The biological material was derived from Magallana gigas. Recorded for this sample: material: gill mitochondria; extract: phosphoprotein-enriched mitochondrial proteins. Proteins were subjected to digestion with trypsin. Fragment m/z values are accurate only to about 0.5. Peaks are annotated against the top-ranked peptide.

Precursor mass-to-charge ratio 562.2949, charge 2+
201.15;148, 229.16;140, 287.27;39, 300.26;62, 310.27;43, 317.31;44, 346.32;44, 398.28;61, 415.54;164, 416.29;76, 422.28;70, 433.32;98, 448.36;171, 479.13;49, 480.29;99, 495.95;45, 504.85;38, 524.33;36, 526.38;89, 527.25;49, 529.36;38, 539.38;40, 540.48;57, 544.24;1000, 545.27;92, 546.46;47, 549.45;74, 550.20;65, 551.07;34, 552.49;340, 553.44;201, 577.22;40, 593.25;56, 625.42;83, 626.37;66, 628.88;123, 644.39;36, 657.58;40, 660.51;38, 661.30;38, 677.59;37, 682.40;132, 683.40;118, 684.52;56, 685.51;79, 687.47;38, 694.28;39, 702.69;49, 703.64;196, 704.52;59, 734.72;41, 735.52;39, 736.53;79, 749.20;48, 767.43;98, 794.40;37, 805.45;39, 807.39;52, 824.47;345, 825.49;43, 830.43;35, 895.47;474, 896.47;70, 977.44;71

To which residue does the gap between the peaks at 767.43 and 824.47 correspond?
Taking the difference yields 57.04, in agreement with glycine (G), residue mass 57.02.

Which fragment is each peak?
y3 +GLK	317.31
y4 +Y	480.29
y6 +C[Propionamide]I	767.43
y7 +G	824.47
y8 +A	895.47
y8(2+)	448.36
b2 +DL	229.16
b6	644.39
b9 +YGL	977.44
a2	201.15
y7+i	825.49
y8+i	896.47

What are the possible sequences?
DLAGC[Propionamide]IYGLK
ID confidence: 90%

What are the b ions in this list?
b2, b6 and b9.

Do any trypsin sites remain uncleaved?
None were missed.

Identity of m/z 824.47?
You are looking at y7 at m/z 824.47, which corresponds to the last 7 residues (GCIYGLK), charge 1+.

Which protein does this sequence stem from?
Isocitrate dehydrogenase [NADP] (Q5QGY7), residues 416 to 425; the same sequence is also encoded elsewhere (other genes: 11).